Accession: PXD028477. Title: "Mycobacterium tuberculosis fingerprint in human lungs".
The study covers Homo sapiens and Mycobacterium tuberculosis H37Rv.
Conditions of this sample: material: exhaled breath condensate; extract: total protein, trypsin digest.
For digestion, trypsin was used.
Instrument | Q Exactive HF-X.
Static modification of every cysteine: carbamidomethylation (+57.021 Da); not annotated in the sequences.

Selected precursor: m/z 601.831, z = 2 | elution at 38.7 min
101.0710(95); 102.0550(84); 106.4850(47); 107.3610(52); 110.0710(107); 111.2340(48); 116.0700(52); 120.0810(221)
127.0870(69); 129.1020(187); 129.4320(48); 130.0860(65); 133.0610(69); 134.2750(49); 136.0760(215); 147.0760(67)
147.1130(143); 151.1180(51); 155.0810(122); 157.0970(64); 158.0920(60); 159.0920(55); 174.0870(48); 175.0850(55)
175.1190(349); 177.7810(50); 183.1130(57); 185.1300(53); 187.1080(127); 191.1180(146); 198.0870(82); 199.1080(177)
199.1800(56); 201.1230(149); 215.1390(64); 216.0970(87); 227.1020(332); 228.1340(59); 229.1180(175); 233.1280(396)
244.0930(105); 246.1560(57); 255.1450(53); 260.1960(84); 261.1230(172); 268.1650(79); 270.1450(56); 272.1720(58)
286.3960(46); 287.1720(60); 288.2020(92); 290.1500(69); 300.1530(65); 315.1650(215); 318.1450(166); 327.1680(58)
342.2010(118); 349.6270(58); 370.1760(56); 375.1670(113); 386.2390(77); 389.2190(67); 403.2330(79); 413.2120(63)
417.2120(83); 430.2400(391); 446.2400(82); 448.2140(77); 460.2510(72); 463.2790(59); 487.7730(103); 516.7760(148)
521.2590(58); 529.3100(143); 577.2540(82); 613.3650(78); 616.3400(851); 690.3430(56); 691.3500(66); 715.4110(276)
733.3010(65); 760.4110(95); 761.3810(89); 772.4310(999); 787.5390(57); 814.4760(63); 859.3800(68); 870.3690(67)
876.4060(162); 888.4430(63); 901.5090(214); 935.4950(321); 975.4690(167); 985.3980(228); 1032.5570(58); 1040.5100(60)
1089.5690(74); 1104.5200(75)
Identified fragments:
136.08: imm. Y
158.09: y1-NH3
175.12: y1
246.16: y2
268.17: b3
318.15: int GPY
375.17: int GPYG
417.21: int PYGV
430.24: y4
516.78: y10^2
529.31: y5
616.34: y6
715.41: y7
772.43: y8
935.50: y9
1032.56: y10
1089.57: y11
Candidate: LGPYGVSVPSAR [confident]
Modifications: none | Chemical formula: C54H87N15O16 | Calculated mass: 1201.6455 Da | Share of listed intensity explained: 36% | From protein: Trehalase (Rv2402, P71741) | Protein positions: 102-113 | Taxon: Mycobacterium tuberculosis | Neutral mass: 1201.647 Da | Order not fixed by the main ion series: P9-S10